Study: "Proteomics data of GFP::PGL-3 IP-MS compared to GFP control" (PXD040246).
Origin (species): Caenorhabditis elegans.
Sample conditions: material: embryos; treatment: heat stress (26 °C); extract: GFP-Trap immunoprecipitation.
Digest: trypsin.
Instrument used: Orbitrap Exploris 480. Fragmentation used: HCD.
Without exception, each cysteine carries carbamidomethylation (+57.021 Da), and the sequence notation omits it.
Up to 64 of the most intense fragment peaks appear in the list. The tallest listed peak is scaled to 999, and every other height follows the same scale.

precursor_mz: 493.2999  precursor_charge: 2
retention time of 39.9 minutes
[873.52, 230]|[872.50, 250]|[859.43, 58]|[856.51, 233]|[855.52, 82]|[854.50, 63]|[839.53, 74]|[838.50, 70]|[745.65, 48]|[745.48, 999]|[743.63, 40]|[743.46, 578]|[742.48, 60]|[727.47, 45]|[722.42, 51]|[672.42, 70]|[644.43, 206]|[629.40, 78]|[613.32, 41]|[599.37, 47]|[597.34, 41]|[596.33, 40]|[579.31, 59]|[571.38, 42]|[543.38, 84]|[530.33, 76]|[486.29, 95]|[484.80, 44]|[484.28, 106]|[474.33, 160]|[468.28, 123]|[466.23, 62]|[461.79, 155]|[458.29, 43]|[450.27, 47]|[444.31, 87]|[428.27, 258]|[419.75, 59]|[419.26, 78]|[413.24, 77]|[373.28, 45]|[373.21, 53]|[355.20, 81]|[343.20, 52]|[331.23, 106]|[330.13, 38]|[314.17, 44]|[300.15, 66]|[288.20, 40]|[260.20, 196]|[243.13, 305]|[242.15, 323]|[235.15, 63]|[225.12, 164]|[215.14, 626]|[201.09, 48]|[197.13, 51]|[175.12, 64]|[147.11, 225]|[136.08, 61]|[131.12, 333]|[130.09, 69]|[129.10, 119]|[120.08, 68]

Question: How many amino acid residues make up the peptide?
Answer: The peptide is 9 residues long.

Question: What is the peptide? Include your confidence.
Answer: LEAEVLALK (very high)

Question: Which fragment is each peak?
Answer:
  129.10 y1-H2O
  130.09 y1-NH3
  147.11 y1
  215.14 a2
  225.12 b2-H2O
  243.13 b2
  260.20 y2
  300.15 int(AEV)
  314.17 b3
  330.13 int(EAE)
  331.23 y3
  413.24 int(AEVL)
  444.31 y4
  543.38 y5
  672.42 y6
  743.46 y7
  854.50 y8-H2O
  872.50 y8

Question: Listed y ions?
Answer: y1, y2, y3, y4, y5, y6, y7 and y8.

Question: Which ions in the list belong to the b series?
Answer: b2 and b3.

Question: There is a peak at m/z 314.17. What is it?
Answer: The ion b3 accounts for m/z 314.17: the first 3 residues (LEA), charge 1+.